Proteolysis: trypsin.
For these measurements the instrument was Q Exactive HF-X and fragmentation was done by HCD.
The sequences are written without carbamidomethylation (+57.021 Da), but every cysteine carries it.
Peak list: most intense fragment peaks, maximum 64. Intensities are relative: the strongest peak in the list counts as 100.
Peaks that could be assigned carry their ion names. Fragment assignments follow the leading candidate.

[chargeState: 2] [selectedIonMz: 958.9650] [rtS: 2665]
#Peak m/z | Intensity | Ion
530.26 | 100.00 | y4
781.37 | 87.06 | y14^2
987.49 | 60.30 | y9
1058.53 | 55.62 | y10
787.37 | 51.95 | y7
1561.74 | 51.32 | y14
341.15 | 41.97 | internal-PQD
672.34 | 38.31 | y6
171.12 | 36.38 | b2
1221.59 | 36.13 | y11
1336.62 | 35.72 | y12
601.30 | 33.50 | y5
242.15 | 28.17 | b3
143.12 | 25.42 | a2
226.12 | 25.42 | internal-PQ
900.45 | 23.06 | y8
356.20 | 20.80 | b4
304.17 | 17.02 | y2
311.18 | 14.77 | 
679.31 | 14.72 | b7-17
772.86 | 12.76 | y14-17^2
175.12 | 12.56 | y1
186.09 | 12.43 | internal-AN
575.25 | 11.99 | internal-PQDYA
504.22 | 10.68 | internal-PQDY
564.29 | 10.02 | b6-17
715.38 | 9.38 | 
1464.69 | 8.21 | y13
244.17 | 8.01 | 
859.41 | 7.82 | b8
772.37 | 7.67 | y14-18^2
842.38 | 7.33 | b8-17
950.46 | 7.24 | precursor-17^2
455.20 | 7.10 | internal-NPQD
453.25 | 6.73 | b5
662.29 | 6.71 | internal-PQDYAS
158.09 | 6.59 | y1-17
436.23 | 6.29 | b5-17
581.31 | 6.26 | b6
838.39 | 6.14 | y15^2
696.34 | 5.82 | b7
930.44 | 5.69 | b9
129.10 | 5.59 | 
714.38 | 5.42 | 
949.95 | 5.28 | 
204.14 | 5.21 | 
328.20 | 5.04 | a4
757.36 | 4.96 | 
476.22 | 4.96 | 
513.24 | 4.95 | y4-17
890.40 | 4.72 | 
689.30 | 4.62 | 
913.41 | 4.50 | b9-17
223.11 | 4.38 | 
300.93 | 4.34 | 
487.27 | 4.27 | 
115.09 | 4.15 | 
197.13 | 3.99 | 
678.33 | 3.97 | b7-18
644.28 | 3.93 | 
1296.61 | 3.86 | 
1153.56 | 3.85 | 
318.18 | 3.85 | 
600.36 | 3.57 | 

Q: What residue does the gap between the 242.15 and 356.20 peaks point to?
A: The match is asparagine (N): gap 114.05, residue mass 114.04.

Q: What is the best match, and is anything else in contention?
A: GLANPQDYASIDAAPEER
Estimated probability: 99%
Could also be: none close

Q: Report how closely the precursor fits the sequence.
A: The calculated m/z is 958.9529, so the error is +12.7 ppm.

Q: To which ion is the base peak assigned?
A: At m/z 530.26 the ion is y4, which denotes the last 4 residues (PEER), charge 1+.

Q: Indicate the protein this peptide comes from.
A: Elongation factor Tu (tuf, A0AAW9K4R7, Carnobacterium maltaromaticum), residues 40 to 57 (not unique: other genes encoding it, 1).